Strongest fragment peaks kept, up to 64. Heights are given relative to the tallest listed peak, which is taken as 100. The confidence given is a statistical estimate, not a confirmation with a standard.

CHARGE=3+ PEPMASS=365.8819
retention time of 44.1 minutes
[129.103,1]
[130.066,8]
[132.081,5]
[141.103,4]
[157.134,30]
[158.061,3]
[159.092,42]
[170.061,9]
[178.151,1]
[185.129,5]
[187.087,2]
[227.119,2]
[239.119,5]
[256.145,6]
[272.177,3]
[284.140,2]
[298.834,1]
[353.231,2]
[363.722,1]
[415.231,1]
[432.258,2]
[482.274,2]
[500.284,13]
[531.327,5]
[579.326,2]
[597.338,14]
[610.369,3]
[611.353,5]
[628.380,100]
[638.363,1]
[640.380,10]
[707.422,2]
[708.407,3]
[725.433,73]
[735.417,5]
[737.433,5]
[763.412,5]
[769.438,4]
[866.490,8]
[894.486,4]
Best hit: ALWPPVREK
Match confidence: 99%
Modifications: none | Calculated mass: 1094.6237 Da | Error: +0.2 ppm | Explained intensity: 72% | Backbone bonds with an ion: 5 of 8 | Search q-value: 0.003 | Protein match: TRPM8 channel-associated factor 1 (TCAF1, Q9Y4C2) | Protein's organism: Homo sapiens | Stretches of unproven order: A1-L2, R7-K9
Peak labels: 129.103 (y(1)-H2O), 157.134 (a(2)), 159.092 (immonium W), 185.129 (b(2)), 256.145 (int(WP-CO)), 284.140 (int(WP)), 353.231 (int(PVR)), 415.231 (y(3)-NH3), 432.258 (y(3)), 482.274 (int(PVRE)), 531.327 (y(4)), 579.326 (int(PPVRE)), 610.369 (y(5)-H2O), 611.353 (y(5)-NH3), 628.380 (y(5)), 707.422 (y(6)-H2O), 708.407 (y(6)-NH3), 725.433 (y(6)), 894.486 (y(7)-NH3)

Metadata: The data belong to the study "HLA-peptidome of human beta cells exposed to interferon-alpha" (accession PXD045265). The sample material stems from Homo sapiens. Sample details: strain: ECN90 beta-cell line; material: pancreatic beta cells; treatment: interferon-alpha; fraction: even HPLC fractions pool. Undigested sample; no protease applied. Spectra were acquired on Q Exactive HF.